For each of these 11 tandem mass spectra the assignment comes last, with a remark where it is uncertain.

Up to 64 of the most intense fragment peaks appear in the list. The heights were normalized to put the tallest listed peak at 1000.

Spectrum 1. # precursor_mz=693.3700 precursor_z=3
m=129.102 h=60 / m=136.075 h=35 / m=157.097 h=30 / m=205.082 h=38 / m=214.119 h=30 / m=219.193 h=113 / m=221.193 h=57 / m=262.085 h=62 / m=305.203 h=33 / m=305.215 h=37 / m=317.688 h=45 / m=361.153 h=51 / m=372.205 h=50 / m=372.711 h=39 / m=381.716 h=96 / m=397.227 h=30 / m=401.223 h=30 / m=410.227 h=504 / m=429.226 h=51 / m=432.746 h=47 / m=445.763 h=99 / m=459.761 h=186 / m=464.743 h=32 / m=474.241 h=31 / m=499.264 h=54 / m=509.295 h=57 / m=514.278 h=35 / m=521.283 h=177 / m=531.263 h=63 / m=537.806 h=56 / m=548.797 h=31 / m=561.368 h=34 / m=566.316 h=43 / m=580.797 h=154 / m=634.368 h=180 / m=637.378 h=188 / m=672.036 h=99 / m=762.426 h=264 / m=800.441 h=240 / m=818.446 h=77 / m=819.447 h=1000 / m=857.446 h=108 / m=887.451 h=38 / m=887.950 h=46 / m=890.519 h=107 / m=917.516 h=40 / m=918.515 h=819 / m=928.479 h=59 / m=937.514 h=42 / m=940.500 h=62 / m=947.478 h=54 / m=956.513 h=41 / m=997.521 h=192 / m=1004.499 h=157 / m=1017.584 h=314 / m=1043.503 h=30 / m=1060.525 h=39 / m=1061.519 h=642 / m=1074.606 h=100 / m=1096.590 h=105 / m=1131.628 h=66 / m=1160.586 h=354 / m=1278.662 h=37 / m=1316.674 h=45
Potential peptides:
#1 [iTRAQ8plex]-SELQGVVGGM[Oxidation]YK[iTRAQ8plex]AD (near certain)
Precursor error: -4.5 ppm
Measured neutral mass: 2077.088 Da
Labelled peaks:
b5: 819.447
b6: 918.515
y7: 1061.519
y8: 1160.586
b7: 1017.584
b4: 762.426
y4: 800.441
y7-CH4SO: 997.521
y3: 637.378
b3: 634.368
b2: 521.283
y6: 1004.499
y8(2+): 580.797
a6: 890.519
y8-CH4SO: 1096.590
b8: 1074.606
prec-CH4SO(3+): 672.036
b9: 1131.628
y7(2+): 531.263
internal-GGM[Oxidation]: 262.085
y6-CH4SO: 940.500
internal-GV-CO: 129.102
y5: 947.478
y7-CH4SO(2+): 499.264
internal-VGGM[Oxidation]: 361.153
y10: 1316.674
b12(2+): 937.514
y2: 205.082
b10: 1278.662
whole tag: 305.215
imm. Y: 136.075
y5(2+): 474.241
y8-CH4SO(2+): 548.797
internal-GV: 157.097
y7-H2O: 1043.503
internal-VGG: 214.119

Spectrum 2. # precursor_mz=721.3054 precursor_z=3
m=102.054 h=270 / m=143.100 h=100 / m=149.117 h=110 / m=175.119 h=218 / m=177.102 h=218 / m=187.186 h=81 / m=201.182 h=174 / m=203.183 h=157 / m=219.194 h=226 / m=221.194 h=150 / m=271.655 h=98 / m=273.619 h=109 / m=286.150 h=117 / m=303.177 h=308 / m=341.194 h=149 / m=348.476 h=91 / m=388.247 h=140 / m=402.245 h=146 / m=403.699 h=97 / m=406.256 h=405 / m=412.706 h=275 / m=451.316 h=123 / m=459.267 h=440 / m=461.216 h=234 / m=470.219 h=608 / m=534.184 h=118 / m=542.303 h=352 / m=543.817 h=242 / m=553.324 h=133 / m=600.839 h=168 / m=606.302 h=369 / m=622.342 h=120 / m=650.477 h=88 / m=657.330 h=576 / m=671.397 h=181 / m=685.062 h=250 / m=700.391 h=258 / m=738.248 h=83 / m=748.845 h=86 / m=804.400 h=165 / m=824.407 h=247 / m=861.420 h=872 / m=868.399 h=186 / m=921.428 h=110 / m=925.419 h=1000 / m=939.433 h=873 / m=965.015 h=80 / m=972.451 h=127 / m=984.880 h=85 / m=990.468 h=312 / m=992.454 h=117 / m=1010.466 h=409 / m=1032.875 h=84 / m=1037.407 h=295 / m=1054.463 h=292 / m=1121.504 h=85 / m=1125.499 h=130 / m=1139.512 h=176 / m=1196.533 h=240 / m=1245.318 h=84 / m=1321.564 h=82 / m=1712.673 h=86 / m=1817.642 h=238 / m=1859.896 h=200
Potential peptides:
#1 [iTRAQ8plex]-TFS[Phospho]SDDAEGFDM[Oxidation]GVQR (likely)
#2 [iTRAQ8plex]-TFSS[Phospho]DDAEGFDM[Oxidation]GVQR (long shot)
These differ only in where the modification sits.
Measured neutral mass: 2160.894 Da
Labelled peaks, taking the likeliest candidate:
y8: 925.419
b6-H3PO4: 939.433
y8-CH4SO: 861.420
y6-CH4SO: 657.330
y4: 459.267
b7-H3PO4: 1010.466
b1: 406.256
y5: 606.302
y5-CH4SO: 542.303
y9-CH4SO: 990.468
y2: 303.177
b6: 1037.407
y9: 1054.463
imm. E: 102.054
b5-H3PO4: 824.407
b9-H3PO4: 1196.533
y1: 175.119
y7: 868.399
b8-H3PO4: 1139.512
y7-CH4SO: 804.400
y3: 402.245
b2: 553.324
y10: 1125.499
y2-NH3: 286.150

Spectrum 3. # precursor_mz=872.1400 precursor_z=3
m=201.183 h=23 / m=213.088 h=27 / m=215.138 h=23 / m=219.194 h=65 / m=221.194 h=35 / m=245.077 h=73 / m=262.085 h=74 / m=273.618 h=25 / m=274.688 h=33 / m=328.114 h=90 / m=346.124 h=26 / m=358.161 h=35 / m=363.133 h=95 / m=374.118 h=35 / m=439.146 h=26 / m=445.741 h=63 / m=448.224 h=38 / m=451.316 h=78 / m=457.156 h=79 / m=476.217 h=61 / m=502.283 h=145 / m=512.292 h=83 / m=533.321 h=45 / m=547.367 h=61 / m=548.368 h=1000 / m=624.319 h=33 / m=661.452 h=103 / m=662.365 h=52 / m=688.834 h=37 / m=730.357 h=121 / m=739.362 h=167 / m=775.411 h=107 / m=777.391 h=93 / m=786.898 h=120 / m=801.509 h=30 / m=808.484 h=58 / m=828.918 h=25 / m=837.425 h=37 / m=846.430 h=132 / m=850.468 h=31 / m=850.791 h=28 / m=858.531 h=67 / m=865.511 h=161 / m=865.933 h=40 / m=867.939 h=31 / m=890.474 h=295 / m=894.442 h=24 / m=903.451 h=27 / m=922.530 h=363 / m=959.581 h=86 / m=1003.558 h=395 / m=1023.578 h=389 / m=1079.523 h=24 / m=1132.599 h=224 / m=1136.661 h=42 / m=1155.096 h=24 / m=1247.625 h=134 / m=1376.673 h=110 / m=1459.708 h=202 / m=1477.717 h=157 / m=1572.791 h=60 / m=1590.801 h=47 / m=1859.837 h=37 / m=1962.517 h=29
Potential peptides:
#1 [iTRAQ8plex]-DIEDLIEDETITGGM[Oxidation]IPK[iTRAQ8plex] as its M+1 isotope (near certain)
Measured neutral mass: 2613.398 Da (M+1 peak)
Labelled peaks:
y2: 548.368
b6: 1003.558
y7: 1023.578
y6: 922.530
b5: 890.474
b7: 1132.599
b10-H2O: 1459.708
y5: 865.511
b10: 1477.717
b8: 1247.625
b9: 1376.673
y3: 661.452
internal-TGGM[Oxidation]: 363.133
b4: 777.391
internal-DET-H2O: 328.114
y7-CH4SO: 959.581
y7(2+): 512.292
y1: 451.316
internal-GGM[Oxidation]: 262.085
internal-ED: 245.077
y6-CH4SO: 858.531
b11-H2O: 1572.791
y4: 808.484
b3: 662.365
b11: 1590.801
b2: 533.321
y8: 1136.661
internal-EDE: 374.118
internal-IED: 358.161
y2(2+): 274.688
prec-CH4SO(3+): 850.468
y5-CH4SO: 801.509
prec-CH4SO(3+) 13C: 850.791
internal-DET: 346.124
internal-TI: 215.138

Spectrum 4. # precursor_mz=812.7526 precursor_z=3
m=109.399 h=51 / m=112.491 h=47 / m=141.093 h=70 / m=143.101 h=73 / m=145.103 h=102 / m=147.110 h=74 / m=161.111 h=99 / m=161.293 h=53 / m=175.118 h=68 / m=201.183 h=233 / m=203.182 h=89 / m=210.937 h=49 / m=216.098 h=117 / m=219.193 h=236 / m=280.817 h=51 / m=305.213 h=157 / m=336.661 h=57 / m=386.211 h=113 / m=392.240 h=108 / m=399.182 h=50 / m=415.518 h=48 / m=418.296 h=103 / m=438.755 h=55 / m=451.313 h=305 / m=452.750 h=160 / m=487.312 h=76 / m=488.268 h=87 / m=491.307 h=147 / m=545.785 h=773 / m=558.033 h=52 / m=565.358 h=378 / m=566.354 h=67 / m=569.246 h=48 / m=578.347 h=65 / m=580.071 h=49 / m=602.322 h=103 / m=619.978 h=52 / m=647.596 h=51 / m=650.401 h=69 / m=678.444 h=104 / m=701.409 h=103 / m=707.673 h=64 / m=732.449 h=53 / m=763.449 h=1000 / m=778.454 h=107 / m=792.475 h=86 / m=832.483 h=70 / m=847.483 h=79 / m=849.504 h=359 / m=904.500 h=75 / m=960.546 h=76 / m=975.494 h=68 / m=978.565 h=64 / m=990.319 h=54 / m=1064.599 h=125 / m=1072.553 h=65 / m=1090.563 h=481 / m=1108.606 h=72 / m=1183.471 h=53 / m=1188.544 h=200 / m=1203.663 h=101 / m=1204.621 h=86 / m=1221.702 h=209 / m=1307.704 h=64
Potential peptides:
#1 [iTRAQ8plex]-SVSSLS[Phospho]GADLASQGNLNK[iTRAQ8plex] (likely)
#2 [iTRAQ8plex]-SVSS[Phospho]LSGADLASQGNLNK[iTRAQ8plex] (long shot)
These differ only in where the modification sits.
Measured neutral mass: 2435.236 Da
Labelled peaks, taking the likeliest candidate:
b9-H3PO4: 1090.563
y2: 565.358
y5: 849.504
y1: 451.313
b9: 1188.544
whole tag: 305.213
b2: 491.307
y7: 1064.599
b1: 392.240
b5: 778.454
y3: 678.444
b10-H3PO4: 1203.663
y4: 792.475
b6-H3PO4: 847.483
y6-NH3: 960.546
b7-H3PO4: 904.500
y5-NH3: 832.483
y2 13C: 566.354
b3: 578.347

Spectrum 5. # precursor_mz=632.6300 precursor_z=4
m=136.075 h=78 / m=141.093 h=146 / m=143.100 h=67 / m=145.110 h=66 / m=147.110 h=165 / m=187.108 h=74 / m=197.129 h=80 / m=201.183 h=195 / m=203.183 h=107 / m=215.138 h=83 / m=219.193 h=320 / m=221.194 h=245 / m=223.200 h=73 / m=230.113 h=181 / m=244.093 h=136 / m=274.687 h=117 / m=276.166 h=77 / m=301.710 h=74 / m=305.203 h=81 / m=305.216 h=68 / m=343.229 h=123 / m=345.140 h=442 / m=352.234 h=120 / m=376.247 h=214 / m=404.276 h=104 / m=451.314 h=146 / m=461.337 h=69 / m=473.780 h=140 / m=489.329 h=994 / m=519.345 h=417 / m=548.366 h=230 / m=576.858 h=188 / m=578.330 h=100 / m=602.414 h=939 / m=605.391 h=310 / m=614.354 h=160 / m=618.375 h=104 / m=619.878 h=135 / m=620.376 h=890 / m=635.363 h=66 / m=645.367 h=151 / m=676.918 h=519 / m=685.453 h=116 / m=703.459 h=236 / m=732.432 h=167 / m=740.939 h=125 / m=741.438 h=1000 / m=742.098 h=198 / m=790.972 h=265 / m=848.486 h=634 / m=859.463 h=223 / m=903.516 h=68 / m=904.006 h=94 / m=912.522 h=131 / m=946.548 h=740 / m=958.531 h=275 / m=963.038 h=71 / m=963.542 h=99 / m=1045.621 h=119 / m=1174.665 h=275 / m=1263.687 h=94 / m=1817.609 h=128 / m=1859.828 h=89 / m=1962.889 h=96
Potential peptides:
#1 [iTRAQ8plex]-ALITQDVEISDK[iTRAQ8plex]GPK[iTRAQ8plex] as its M+1 isotope (near certain)
Measured neutral mass: 2526.491 Da (M+1 peak)
Labelled peaks:
y8(2+): 741.438
b2: 489.329
b3: 602.414
y6(2+): 620.376
b6: 946.548
y10(2+): 848.486
y7(2+): 676.918
internal-TQD: 345.140
y4(2+): 519.345
y3: 605.391
b8: 1174.665
y9(2+): 790.972
b4: 703.459
y2: 548.366
b1: 376.247
y5(2+): 576.858
internal-TQ: 230.113
y8-H2O(2+): 732.432
y1: 451.314
internal-QD: 244.093
y11(2+): 912.522
b7: 1045.621
y2(2+): 274.687
b4-H2O: 685.453
y12(2+) 13C: 963.542
y11-NH3(2+): 904.006
internal-IT: 215.138
internal-IT-H2O: 197.129
y12(2+): 963.038
a2: 461.337
whole tag: 305.216
y11-H2O(2+): 903.516
internal-SDK[iTRAQ8plex]: 635.363

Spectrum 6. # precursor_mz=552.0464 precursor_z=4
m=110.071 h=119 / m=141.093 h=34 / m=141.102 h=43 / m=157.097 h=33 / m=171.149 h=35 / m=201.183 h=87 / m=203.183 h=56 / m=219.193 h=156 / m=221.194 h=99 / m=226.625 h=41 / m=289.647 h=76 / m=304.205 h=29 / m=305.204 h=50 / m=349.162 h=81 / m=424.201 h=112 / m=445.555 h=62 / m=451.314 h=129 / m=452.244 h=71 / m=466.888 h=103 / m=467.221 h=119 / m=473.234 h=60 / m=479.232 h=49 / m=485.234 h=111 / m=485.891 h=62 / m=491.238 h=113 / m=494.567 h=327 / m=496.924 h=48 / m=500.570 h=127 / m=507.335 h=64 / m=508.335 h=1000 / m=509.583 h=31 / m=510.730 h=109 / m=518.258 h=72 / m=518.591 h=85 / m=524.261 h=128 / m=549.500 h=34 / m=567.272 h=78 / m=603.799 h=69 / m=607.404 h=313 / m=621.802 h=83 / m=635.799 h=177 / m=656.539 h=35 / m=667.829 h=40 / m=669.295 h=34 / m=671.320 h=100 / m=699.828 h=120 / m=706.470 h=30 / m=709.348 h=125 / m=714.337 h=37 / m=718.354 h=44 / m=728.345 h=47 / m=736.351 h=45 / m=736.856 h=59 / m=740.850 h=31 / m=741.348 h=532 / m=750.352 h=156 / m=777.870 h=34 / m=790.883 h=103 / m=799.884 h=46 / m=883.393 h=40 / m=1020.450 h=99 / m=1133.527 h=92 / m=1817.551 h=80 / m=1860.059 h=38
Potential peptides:
#1 [iTRAQ8plex]-M[Oxidation]C[Carbamidomethyl]GVDHIHAGTVVGK[iTRAQ8plex] (near certain)
Precursor error: -4.1 ppm
Measured neutral mass: 2204.156 Da
Labelled peaks:
y2: 508.335
b11-H2O(2+): 741.348
y3: 607.404
b8(2+): 635.799
b11(2+): 750.352
y1: 451.314
b11(3+): 500.570
b10(2+): 699.828
imm. H: 110.071
b10(3+) 13C: 467.221
b8(3+): 424.201
b6(2+): 510.730
b12-H2O(2+): 790.883
b10(3+): 466.888
b9(2+): 671.320
b6: 1020.450
b7: 1133.527
b7(2+): 567.272
b1: 452.244
b12(2+): 799.884
b5: 883.393
b3: 669.295
internal-GV: 157.097
y4: 706.470
y3(2+): 304.205

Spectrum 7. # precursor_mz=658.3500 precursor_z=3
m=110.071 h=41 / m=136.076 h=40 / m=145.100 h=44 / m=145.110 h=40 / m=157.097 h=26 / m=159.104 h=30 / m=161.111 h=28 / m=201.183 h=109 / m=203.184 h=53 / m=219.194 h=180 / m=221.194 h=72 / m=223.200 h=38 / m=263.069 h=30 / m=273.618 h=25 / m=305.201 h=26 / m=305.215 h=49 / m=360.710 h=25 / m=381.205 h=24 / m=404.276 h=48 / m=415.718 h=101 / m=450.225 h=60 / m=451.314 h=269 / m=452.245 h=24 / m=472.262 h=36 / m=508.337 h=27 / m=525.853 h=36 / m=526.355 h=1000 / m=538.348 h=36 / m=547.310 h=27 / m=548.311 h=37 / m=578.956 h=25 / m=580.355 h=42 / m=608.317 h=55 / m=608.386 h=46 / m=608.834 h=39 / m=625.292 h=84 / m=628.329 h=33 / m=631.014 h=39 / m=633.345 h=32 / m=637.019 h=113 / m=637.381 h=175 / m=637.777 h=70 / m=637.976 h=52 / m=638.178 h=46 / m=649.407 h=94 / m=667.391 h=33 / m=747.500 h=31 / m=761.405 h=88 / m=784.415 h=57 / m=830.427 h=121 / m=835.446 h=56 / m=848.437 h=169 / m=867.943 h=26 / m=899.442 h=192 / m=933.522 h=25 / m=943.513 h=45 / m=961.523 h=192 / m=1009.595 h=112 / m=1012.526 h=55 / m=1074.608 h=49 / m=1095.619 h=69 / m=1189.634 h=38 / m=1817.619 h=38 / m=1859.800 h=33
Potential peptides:
#1 [iTRAQ8plex]-VNDGASLLDM[Oxidation]GEK[iTRAQ8plex] (near certain)
Precursor error: -5.8 ppm
Measured neutral mass: 1972.028 Da
Labelled peaks:
y1: 451.314
y5: 899.442
b7: 961.523
y3: 637.381
b6: 848.437
b6-H2O: 830.427
prec-CH4SO(3+): 637.019
b5: 761.405
y5(2+): 450.225
y4: 784.415
y5-CH4SO: 835.446
y6: 1012.526
b8: 1074.608
whole tag: 305.215
b1: 404.276
b7-H2O: 943.513
y2: 580.355
b9: 1189.634
b3: 633.345
a7: 933.522

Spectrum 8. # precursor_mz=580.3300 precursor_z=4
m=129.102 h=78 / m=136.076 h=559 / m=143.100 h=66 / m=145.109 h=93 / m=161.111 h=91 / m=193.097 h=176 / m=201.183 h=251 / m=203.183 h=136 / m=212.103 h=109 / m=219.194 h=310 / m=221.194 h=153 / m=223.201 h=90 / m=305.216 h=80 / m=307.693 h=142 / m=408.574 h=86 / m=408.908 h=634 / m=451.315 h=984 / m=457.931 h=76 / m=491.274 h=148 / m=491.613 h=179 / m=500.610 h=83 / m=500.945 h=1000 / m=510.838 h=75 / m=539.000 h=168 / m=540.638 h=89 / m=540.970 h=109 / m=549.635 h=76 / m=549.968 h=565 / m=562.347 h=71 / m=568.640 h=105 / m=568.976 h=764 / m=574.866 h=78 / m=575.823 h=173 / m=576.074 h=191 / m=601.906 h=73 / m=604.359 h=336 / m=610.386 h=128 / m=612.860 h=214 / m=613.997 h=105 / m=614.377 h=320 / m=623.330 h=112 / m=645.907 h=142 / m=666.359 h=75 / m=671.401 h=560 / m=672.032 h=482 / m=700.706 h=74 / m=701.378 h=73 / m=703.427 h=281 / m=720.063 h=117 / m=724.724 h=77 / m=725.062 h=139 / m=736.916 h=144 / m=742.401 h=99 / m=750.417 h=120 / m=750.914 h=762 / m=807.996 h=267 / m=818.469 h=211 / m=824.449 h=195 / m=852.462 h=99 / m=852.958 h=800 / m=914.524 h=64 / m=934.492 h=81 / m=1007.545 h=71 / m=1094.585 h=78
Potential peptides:
#1 [iTRAQ8plex]-K[iTRAQ8plex]SREDFEFGYK[iTRAQ8plex] (very likely)
Precursor error: +3.2 ppm
Measured neutral mass: 2317.291 Da
Labelled peaks:
b7(3+): 500.945
y1: 451.315
b9(2+): 852.958
b9(3+): 568.976
b7(2+): 750.914
b5(3+): 408.908
b8(3+): 549.968
y3: 671.401
imm. Y: 136.076
y2: 614.377
b5(2+): 612.860
y4: 818.469
b8(2+): 824.449
prec-NH3(4+): 576.074
prec-H2O(4+): 575.823
y2(2+): 307.693
b10(3+): 623.330
b7-NH3(2+): 742.401
b10(2+): 934.492
whole tag: 305.216
y6: 1094.585
b6(3+): 457.931

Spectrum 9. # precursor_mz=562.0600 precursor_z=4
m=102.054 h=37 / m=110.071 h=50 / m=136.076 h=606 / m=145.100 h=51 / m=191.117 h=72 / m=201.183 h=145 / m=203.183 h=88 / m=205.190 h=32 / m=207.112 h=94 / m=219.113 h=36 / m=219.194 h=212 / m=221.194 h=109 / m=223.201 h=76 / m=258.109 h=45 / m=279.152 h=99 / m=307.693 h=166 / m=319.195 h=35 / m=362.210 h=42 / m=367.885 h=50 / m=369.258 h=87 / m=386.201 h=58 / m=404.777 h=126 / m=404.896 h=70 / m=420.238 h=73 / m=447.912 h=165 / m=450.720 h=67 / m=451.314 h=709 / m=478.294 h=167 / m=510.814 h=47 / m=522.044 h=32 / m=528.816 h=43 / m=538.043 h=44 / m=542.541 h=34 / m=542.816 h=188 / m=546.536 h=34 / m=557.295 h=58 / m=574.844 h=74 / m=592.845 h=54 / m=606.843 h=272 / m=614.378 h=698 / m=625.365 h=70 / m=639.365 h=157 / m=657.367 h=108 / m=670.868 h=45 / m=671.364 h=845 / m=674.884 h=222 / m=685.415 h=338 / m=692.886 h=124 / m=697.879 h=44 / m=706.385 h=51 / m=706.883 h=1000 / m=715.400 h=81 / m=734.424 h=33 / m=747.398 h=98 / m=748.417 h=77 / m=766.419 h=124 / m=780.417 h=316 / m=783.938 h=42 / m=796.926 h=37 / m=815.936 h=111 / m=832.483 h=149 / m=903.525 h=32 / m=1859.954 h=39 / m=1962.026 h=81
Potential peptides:
#1 [iTRAQ8plex]-K[iTRAQ8plex]AM[Oxidation]EQEAFAYK[iTRAQ8plex] as its M+1 isotope (near certain)
Measured neutral mass: 2244.211 Da (M+1 peak)
Labelled peaks:
b7(2+): 706.883
b6(2+): 671.364
y1: 451.314
y2: 614.378
imm. Y: 136.076
y3: 685.415
b8(2+): 780.417
b5(2+): 606.843
b4(2+): 542.816
b3(2+): 478.294
y2(2+): 307.693
y4: 832.483
b2(2+): 404.777
b9(2+): 815.936
b1(2+): 369.258
internal-AF-CO: 191.117
internal-EQ: 258.109
b7-H2O(2+): 697.879
imm. E: 102.054
internal-AF: 219.113
y5: 903.525

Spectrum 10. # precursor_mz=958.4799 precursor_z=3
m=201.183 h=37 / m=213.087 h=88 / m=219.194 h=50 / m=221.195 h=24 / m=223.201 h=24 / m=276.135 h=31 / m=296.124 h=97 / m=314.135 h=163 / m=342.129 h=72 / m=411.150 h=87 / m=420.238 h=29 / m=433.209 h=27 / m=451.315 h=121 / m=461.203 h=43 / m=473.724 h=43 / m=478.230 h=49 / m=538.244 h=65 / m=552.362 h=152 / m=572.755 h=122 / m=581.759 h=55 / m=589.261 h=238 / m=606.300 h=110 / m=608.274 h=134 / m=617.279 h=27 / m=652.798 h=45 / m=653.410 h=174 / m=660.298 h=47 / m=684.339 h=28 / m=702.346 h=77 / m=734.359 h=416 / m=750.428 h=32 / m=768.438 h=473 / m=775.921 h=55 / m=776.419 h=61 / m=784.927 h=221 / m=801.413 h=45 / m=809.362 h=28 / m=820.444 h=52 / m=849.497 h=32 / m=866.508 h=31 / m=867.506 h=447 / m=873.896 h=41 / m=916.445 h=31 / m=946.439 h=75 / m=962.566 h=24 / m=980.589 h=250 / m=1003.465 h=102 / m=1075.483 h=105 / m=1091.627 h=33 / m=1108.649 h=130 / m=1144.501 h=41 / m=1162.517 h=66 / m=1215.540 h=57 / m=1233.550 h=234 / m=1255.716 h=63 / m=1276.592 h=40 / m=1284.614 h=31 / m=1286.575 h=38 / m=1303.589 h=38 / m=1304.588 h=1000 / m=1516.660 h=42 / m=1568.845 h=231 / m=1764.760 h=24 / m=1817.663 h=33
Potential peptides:
#1 [iTRAQ8plex]-DADQPDESAAPDTFQLVDTTK[iTRAQ8plex] as its M+1 isotope (near certain)
Measured neutral mass: 2872.418 Da (M+1 peak)
Labelled peaks:
b10: 1304.588
y4: 768.438
y5: 867.506
b4: 734.359
y6: 980.589
internal-PDTFQ: 589.261
b9: 1233.550
y11: 1568.845
y11(2+): 784.927
y3: 653.410
internal-PDT: 314.135
y2: 552.362
y7: 1108.649
y1: 451.315
b3: 606.300
b7: 1075.483
internal-PDT-H2O: 296.124
internal-PD: 213.087
internal-PDTFQL: 702.346
b6: 946.439
internal-PDE: 342.129
b8: 1162.517
y8: 1255.716
y11-NH3(2+): 776.419
b9-H2O: 1215.540
y11-H2O(2+): 775.921
y12(2+): 820.444
internal-PDTF: 461.203
b12: 1516.660
b8-H2O: 1144.501
a10: 1276.592
b10-H2O: 1286.575
y7-NH3: 1091.627
y4-H2O: 750.428
y5-H2O: 849.497
internal-FQ: 276.135
b1: 420.238

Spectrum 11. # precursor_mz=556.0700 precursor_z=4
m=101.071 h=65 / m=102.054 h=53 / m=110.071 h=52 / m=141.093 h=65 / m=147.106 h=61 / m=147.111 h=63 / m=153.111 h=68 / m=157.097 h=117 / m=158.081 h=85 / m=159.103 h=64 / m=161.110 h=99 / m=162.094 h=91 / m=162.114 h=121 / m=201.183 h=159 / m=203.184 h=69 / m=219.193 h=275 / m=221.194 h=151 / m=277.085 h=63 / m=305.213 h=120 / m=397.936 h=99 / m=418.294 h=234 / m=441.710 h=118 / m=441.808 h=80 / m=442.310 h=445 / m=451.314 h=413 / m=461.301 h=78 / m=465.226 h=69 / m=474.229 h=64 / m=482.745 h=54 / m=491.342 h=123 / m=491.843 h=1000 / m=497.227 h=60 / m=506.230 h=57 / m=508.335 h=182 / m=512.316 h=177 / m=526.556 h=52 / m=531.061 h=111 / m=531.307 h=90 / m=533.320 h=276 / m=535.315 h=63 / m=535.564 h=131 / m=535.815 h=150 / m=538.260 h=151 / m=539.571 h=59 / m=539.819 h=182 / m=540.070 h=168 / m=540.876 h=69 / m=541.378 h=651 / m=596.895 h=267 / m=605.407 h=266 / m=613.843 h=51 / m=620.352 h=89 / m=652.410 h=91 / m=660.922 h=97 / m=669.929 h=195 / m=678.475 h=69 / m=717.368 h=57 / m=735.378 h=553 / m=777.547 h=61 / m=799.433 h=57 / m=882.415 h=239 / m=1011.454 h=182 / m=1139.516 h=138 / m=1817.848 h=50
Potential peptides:
#1 [iTRAQ8plex]-LDSDM[Oxidation]EQVVK[iTRAQ8plex]K[iTRAQ8plex] as its M+1 isotope (near certain)
Measured neutral mass: 2220.251 Da (M+1 peak)
Labelled peaks:
y3(2+): 491.843
y4(2+): 541.378
b4: 735.378
y2(2+): 442.310
y1: 451.314
b2: 533.320
y5-NH3(2+): 596.895
y5(2+): 605.407
b5: 882.415
b1: 418.294
y6(2+): 669.929
b6: 1011.454
prec-CH4SO(4+): 539.819
prec-CH4SO(4+) 13C: 540.070
b7: 1139.516
whole tag: 305.213
y6-H2O(2+): 660.922
b3: 620.352
imm. Q: 101.071
internal-M[Oxidation]E: 277.085
b4-H2O: 717.368
imm. E: 102.054

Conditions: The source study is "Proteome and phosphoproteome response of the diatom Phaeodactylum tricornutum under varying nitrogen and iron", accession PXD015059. The sample was sourced from Phaeodactylum tricornutum. The diatom Phaeodactylum tricornutum was grown under varying iron levels over a diel cycle, or under short-term nitrogen changes with different nitrogen sources. The proteome and phosphoproteome were profiled with iTRAQ labelling to find phosphorylation changes tied to nutrient status. Instrument | LTQ Orbitrap Velos.